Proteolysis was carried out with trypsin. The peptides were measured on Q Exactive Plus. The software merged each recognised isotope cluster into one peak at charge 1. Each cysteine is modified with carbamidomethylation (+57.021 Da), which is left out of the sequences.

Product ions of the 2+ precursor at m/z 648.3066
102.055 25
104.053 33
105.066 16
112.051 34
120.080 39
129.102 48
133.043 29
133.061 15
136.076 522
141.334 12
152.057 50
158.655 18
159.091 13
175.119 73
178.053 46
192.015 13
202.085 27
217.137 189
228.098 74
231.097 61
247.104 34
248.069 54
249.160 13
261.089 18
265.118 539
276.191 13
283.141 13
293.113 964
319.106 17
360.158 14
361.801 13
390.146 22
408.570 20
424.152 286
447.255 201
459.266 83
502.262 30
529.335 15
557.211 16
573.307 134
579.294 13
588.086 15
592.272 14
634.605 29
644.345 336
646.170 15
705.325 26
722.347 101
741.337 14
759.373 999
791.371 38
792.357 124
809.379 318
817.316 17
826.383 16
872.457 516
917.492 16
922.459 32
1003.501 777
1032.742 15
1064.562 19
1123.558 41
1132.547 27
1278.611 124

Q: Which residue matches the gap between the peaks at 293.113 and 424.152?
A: gap=131.039; residue=methionine (M); residue mass=131.040

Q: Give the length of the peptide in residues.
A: Number of residues: 11.

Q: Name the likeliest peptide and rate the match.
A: YEMIDANGNLR
Conf.: 99%

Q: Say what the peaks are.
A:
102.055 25 immonium E
104.053 33 immonium M
105.066 16 n/a
112.051 34 n/a
120.080 39 n/a
129.102 48 n/a
133.043 29 n/a
133.061 15 n/a
136.076 522 immonium Y
141.334 12 n/a
152.057 50 n/a
158.655 18 n/a
159.091 13 n/a
175.119 73 y1
178.053 46 n/a
192.015 13 n/a
202.085 27 n/a
217.137 189 n/a
228.098 74 n/a
231.097 61 n/a
247.104 34 n/a
248.069 54 n/a
249.160 13 n/a
261.089 18 int EM
265.118 539 a2
276.191 13 n/a
283.141 13 n/a
293.113 964 b2
319.106 17 n/a
360.158 14 int MID
361.801 13 n/a
390.146 22 n/a
408.570 20 n/a
424.152 286 b3
447.255 201 n/a
459.266 83 y4
502.262 30 n/a
529.335 15 n/a
557.211 16 n/a
573.307 134 y5
579.294 13 n/a
588.086 15 n/a
592.272 14 n/a
634.605 29 n/a
644.345 336 y6
646.170 15 n/a
705.325 26 n/a
722.347 101 n/a
741.337 14 n/a
759.373 999 y7
791.371 38 n/a
792.357 124 n/a
809.379 318 n/a
817.316 17 n/a
826.383 16 n/a
872.457 516 y8
917.492 16 n/a
922.459 32 n/a
1003.501 777 y9
1032.742 15 n/a
1064.562 19 n/a
1123.558 41 n/a
1132.547 27 y10
1278.611 124 n/a

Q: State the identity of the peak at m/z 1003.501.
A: The ion at m/z 1003.501 is y9, corresponding to the last 9 residues (MIDANGNLR), charge 1+.